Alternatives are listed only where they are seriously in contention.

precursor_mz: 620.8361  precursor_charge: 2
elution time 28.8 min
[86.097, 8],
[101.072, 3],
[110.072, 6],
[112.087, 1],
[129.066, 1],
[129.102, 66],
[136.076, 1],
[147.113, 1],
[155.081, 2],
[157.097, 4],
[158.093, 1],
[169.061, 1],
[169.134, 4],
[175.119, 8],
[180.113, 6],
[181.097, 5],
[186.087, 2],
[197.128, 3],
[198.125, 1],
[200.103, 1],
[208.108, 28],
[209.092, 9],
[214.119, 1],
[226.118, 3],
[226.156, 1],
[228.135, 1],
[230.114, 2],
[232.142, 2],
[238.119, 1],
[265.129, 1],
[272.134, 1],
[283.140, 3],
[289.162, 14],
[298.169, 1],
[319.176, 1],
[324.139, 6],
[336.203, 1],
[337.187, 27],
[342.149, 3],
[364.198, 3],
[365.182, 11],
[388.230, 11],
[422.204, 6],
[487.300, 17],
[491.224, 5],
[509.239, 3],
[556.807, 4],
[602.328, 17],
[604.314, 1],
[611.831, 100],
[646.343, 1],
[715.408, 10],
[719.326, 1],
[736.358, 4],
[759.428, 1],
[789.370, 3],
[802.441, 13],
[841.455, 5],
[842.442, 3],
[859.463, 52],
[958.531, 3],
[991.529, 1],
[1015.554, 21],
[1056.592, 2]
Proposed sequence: QPGVGSIDVVGGR
Posterior probability: 0.99
Calculated mass: 1239.6571 Da
Bonds covered: 12 of 12
Source protein: RND transporter, hydrophobe/amphiphile efflux-1 (HAE1) family (MXAN_2967, Q1D847)
Protein positions: 165-177
Neutral mass: 1239.658 Da
Residues the ladder does not order: none
Annotated peaks: y1 175.119, y2 232.142, y3 289.162, y4 388.230, y5 487.300, y6 602.328, y7 715.408, y8 802.441, y9 859.463, y10 958.531, y11 1015.554, y12++ 556.807, b2 226.118, b3 283.140, y1-NH3 158.093, y3-NH3 272.134, y9-H2O 841.455, y9-NH3 842.442, b2-H2O 208.108, b2-NH3 209.092, b3-H2O 265.129, b4-H2O 364.198, b4-NH3 365.182, b5-NH3 422.204, b6-NH3 509.239, b8-H2O 736.358, b11-H2O 991.529, a1 101.072, a2 198.125, precursor-H2O++ 611.831, int(GV-CO) 129.102, int(PG) 155.081, int(GV) 157.097, int(GVG) 214.119, immonium L/I 86.097, immonium R-NH3 112.087

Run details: This sample is of Myxococcus xanthus DK 1622 origin. The sample: strain: DK1622 derivative. Proteolytic enzyme: trypsin. Instrument | Q Exactive.